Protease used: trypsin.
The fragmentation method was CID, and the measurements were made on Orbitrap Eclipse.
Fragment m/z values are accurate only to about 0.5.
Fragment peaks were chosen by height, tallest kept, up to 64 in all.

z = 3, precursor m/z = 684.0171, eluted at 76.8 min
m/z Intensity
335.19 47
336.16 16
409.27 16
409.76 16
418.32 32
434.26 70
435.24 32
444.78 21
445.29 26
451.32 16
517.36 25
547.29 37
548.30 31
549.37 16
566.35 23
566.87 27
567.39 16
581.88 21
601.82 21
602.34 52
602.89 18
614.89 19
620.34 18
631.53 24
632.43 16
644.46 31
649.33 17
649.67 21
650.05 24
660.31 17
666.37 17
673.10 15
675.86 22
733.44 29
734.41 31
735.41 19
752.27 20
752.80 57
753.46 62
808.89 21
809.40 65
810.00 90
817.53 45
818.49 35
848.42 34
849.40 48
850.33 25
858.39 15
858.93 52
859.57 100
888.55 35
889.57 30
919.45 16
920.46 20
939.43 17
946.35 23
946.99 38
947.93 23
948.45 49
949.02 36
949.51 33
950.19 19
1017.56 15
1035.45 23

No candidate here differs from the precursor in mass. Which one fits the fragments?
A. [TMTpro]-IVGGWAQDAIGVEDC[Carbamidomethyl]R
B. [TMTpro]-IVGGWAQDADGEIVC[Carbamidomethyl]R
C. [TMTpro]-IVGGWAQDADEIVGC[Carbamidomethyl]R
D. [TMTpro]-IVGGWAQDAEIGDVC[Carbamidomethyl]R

It's B: [TMTpro]-IVGGWAQDADGEIVC[Carbamidomethyl]R. Ion types: b and y; matched: 10 for A, 13 for B, 10 for C and 11 for D.

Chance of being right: 99%
Fragment ions:
  335.19 y2
  418.32 b1
  434.26 y3
  517.36 b2
  547.29 y4
  566.35 b8^2
  581.88 y10^2
  601.82 b9^2
  631.53 b4
  733.44 y6
  752.80 b12^2
  809.40 b13^2
  817.53 b5
  848.42 y7
  858.93 b14^2
  888.55 b6
  919.45 y8